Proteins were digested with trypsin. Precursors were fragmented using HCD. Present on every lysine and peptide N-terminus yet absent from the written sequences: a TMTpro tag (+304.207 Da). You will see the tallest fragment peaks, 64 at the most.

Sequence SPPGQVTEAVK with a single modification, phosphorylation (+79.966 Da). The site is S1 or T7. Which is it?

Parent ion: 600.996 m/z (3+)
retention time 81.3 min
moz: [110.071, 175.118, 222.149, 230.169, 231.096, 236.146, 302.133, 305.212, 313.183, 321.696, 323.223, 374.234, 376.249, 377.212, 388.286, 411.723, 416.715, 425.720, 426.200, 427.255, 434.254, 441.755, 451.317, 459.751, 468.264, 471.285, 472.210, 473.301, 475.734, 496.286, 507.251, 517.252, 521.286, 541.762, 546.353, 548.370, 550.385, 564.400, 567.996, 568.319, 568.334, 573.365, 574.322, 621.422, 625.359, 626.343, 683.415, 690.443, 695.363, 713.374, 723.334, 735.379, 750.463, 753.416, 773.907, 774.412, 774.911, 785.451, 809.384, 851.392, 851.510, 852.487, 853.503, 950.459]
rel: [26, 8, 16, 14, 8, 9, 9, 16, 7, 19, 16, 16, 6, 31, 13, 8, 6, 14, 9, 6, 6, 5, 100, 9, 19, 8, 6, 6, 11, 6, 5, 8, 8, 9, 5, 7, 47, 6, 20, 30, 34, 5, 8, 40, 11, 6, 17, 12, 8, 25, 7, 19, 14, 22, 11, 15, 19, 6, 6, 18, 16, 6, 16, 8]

S1 is the site: S[+79.9663]PPGQVTEAVK. Checked against b5 at 851.392, y5 at 851.510 and b6 at 950.459: S1 fits, no fit for T7.

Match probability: 0.99
Identified fragments: 302.133 -> internal-TEA, 305.212 -> cleaved tag, 451.317 -> y1, 471.285 -> b2-98, 472.210 -> b1, 550.385 -> y2, 568.334 -> y8^2, 621.422 -> y3, 625.359 -> b4-98, 723.334 -> b4, 750.463 -> y4, 753.416 -> b5-98, 851.392 -> b5, 851.510 -> y5, 852.487 -> b6-98, 950.459 -> b6